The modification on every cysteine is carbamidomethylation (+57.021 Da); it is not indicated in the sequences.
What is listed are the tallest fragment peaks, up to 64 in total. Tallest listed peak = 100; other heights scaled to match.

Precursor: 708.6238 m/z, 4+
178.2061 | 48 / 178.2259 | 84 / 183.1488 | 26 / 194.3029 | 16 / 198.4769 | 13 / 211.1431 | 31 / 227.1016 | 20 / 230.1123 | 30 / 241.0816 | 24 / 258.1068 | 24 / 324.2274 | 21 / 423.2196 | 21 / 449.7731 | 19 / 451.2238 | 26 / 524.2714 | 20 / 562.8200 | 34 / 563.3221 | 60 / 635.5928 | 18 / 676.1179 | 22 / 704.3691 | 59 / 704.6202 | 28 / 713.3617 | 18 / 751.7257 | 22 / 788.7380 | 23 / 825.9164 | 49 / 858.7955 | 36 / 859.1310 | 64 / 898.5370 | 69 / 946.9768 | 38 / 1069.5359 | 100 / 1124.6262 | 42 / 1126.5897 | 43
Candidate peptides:
1. QEPLLIGSTK[GG]SNMGHPEPASGLAALAK, probable
Modifications: a diglycine remnant of ubiquitin on K10
Molecular formula: C122H203N35O40S
Monoisotopic mass: 2830.4647 Da
Precursor mass error: +0.5 ppm
Bond coverage: 7 of 26
Protein match: Fatty acid synthase (FASN, P49327)
Taxon: Homo sapiens
Precursor neutral mass: 2830.466 Da
Residues the ladder does not order: Q1-E2, P3-L4, G7-T9, S11-H15, P16-E17, P18-K27
Assignments:
mz,ion
183.1488,int. PL-CO
211.1431,int. PL
227.1016,int. EP
230.1123,a2
241.0816,b2-NH3
258.1068,b2
324.2274,int. PLL
449.7731,y10^2
451.2238,b4-NH3
562.8200,y12^2
563.3221,b5-H2O
704.3691,prec-NH3^4
704.6202,prec-NH3^4+i
713.3617,y21^3
788.7380,y23^3
825.9164,y17^2
858.7955,y25^3
859.1310,y25^3+i
898.5370,y10
946.9768,y18^2
1069.5359,y21^2
1124.6262,y12

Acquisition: Sample origin: Homo sapiens. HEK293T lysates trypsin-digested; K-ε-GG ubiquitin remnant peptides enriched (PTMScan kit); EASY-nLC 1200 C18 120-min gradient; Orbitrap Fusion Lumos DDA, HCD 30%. Sample conditions: strain: HEK293T; material: cells; genotype: mysterin wild type overexpression; extract: K-ε-GG ubiquitin remnant peptide enrichment. Enzyme used for proteolysis: trypsin. The instrument in this experiment was Orbitrap Fusion Lumos; ions were fragmented by HCD.